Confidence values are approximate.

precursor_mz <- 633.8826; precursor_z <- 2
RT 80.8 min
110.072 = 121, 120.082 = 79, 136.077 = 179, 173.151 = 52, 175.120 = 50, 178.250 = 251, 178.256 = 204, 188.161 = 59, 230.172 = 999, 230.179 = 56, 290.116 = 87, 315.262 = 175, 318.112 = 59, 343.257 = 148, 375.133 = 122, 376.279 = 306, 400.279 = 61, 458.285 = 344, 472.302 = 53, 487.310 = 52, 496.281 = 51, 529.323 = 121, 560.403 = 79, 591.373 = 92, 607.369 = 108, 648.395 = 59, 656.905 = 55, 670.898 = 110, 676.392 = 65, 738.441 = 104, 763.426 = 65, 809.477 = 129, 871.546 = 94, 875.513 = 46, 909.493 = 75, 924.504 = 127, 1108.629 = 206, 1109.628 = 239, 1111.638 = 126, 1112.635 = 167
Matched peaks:
* 376.279 = y1 +K(tmt)
* 591.373 = y3 +SQ
* 738.441 = y4 +F
* 809.477 = y5 +A
* 924.504 = y6 +D
* 343.257 = b1 +(tmt)-I
* 458.285 = b2 +D
* 529.323 = b3 +A
* 676.392 = b4 +F
* 763.426 = b5 +S
* 487.310 = y2-NH3
* 315.262 = a1
* 648.395 = a4
* 120.082 = imm F
* 230.172 = intact tag
Candidate: (tmt)-IDAFSQK(tmt)
Probability correct: 99%
Other candidates: n/a
Modified residues: a TMT 6/10/11-plex tag on the N-terminus and a TMT 6/10/11-plex tag on K7; Elemental formula: C52[13C]8H97N11[15N]2O16; Monoisotopic mass: 1265.7385 Da; Mass error: +9.6 ppm; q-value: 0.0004; Taxon: Desulfitobacterium hafniense; Precursor neutral mass: 1265.751 Da; Order not shown by the fragments: none

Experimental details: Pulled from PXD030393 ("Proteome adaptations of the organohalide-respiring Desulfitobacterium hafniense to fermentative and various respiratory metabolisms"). Species of origin: Desulfitobacterium hafniense DCB-2. Sample details: strain: DCB-2; material: cells; extract: OFF-Gel peptide fraction; fraction: 04. Protein digestion was performed with trypsin. MS/MS on Orbitrap Fusion Lumos, fragmentation by HCD.